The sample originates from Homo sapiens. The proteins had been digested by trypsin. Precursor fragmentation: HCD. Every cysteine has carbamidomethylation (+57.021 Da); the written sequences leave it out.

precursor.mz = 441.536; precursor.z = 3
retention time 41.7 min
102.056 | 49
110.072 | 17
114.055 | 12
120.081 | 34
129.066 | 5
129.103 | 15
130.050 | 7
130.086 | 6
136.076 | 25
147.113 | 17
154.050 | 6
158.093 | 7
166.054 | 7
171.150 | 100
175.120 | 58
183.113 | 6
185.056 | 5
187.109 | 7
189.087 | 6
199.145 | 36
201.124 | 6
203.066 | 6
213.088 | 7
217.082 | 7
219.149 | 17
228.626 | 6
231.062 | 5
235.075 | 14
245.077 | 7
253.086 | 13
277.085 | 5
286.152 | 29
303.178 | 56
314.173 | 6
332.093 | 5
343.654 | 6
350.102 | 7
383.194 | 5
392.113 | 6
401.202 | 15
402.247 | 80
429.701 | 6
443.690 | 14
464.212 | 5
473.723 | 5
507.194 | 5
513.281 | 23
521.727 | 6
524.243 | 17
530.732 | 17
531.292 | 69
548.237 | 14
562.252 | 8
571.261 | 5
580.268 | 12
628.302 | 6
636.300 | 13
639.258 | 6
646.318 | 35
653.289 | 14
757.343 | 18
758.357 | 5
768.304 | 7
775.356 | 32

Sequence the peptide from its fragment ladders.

In neutral form, the 3+ precursor at m/z 441.536 has a mass of 1321.586 Da.

From a start of water plus a proton (19.018), the y ions read from the C-terminal end:
y1 175.120: +156.102 = R
y2 303.178: +128.058 = Q
y3 402.247: +99.069 = V
y4 531.292: +129.045 = E
y5 646.318: +115.026 = D
y6 775.356: +129.038 = E
Mass difference, last y ion to MH+: 547.24 = an unresolved gap

b series (read from the N-terminus; start 1.007, a proton):
b2 199.145: +198.138 = perhaps V + V
b3 314.173: +115.028 = D
b4 401.202: +87.029 = S
b5 548.237: +147.035 = M(+15.99)

Reading, N- to C-terminus: <gap 198.138>DSM(+15.99)EDEVQR (unresolved stretches are given as masses).

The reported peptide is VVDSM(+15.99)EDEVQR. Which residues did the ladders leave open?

- VV: calculated 198.137, observed 198.138
The whole peptide comes to 1321.582 Da, against 1321.586 measured.

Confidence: near certain
Identified fragments: a2 171.150 | y3 402.247 | y4 531.292 | y1 175.120 | y2 303.178 | immonium E 102.056 | b2 199.145 | y5 646.318 | y6 775.356 | y2-NH3 286.152 | y4-H2O 513.281 | y6-H2O 757.343 | b4 401.202 | b5 548.237 | int(SM(+15.99)) 235.075 | int(ED) 245.077 | int(ED-CO) 217.082 | int(DSM(+15.99)) 350.102 | y1-NH3 158.093 | y5-H2O 628.302 | int(M(+15.99)ED) 392.113 | int(DS) 203.066 | b3 314.173 | int(DSM(+15.99)-H2O) 332.093 | int(DS-H2O) 185.056 | b4-H2O 383.194 | int(M(+15.99)E) 277.085